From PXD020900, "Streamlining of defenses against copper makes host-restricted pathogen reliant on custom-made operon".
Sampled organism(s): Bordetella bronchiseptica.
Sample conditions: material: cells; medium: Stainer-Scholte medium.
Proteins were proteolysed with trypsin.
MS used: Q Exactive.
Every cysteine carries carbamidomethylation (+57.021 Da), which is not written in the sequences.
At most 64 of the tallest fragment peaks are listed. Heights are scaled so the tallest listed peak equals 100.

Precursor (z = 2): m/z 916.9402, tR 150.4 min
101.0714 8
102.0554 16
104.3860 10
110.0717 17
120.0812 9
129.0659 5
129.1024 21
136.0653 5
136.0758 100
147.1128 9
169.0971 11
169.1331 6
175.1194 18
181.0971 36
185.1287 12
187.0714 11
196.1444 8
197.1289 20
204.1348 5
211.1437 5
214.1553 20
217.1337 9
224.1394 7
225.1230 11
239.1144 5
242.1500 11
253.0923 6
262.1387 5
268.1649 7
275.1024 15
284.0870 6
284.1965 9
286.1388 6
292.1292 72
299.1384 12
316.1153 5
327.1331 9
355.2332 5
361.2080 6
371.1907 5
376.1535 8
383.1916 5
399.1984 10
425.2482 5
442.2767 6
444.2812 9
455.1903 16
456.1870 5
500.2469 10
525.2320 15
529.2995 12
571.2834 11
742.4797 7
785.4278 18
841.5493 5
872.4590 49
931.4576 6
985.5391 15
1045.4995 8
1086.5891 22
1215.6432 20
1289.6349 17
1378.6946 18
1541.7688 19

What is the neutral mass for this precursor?
Computed: 1831.866 Da. Method: (m/z − 1.00728) × 2.

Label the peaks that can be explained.
y(1) (175.1194); y(4) (442.2767); y(9) (785.4278); y(10) (872.4590); y(11) (985.5391); y(12) (1086.5891); y(13) (1215.6432); y(14) (1378.6946); y(15) (1541.7688); b(2) (292.1292); b(3) (455.1903); y(4)-NH3 (425.2482); b(2)-NH3 (275.1024); int GA (129.0659); int PL (211.1437); int GPL (268.1649); int YY-CO (299.1384); int YY (327.1331); Imm-Q (101.0714); Imm-E (102.0554); Imm-Y (136.0758)

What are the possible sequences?
YQYYETISGGTGAGPLR
Certainty: 99%

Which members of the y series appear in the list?
y1, y4, y9, y10, y11, y12, y13, y14 and y15.

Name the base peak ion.
You are looking at Imm-Y at m/z 136.0758, which corresponds to the immonium ion of tyrosine.

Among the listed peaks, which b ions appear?
b2 and b3.

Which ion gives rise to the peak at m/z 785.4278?
The ion at m/z 785.4278 is y(9), corresponding to the last 9 residues (GGTGAGPLR), charge 1+.